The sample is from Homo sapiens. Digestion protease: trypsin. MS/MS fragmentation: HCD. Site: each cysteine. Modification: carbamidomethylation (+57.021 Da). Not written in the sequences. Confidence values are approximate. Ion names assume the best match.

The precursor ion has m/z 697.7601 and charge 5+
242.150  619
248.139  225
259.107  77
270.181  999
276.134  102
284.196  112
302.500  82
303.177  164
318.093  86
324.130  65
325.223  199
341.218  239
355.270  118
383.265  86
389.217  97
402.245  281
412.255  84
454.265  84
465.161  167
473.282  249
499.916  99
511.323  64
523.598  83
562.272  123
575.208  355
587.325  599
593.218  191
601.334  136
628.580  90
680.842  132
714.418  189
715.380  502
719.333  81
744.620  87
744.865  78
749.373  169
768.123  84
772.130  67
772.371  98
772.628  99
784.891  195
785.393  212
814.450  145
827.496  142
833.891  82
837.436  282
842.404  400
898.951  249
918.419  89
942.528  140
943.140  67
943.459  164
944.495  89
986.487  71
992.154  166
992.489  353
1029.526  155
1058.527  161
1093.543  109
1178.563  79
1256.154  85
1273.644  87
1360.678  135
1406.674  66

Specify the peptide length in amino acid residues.
Residues: 31.

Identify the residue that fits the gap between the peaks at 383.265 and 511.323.
Here the gap is 128.058, a match for glutamine (Q) with its residue mass of 128.059.

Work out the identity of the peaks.
- y2+ +QR, 303.18
- y3+ +V, 402.25
- y4+ +A, 473.28
- y5+ +N, 587.33
- y6+ +Q, 715.38
- y7+ +V, 814.45
- y9+ +DE, 1058.53
- y11+ +SK, 1273.64
- y12+ +S, 1360.68
- y12++, 680.84
- y13++ +H, 749.37
- y13+++, 499.92
- y14++ +A, 784.89
- y14+++, 523.60
- y15++ +N[Deamidated], 842.40
- y16++ +L, 898.95
- y19++ +EFL, 1093.54
- y22+++ +PKV, 837.44
- y25+++ +SDD, 943.14
- y26+++ +F, 992.15
- b3+ +VAV, 270.18
- b4+ +I, 383.27
- b5+ +Q, 511.32
- y15-NH3++, 833.89
- a4+, 355.27
- internal IQ, 242.15
- internal QF-CO, 248.14
- internal QF, 276.13
- internal AVI, 284.20
- internal SDD, 318.09
- internal N[Deamidated]AH, 324.13
- internal PKV, 325.22
- internal VIQ, 341.22
- internal IQF, 389.22
- internal AVIQ, 412.26
- internal PKVE, 454.27
- internal FSDD, 465.16
- internal PKVEF, 601.33
- internal PKVEFL, 714.42
- y14++ isotope, 785.39
- y26+++ isotope, 992.49

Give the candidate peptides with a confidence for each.
#1 VAVIQFSDDPKVEFLLN[Deamidated]AHSSKDEVQNAVQR (98%)

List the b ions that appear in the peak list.
b3, b4 and b5.

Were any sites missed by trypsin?
The count is 2, after K11 and K22.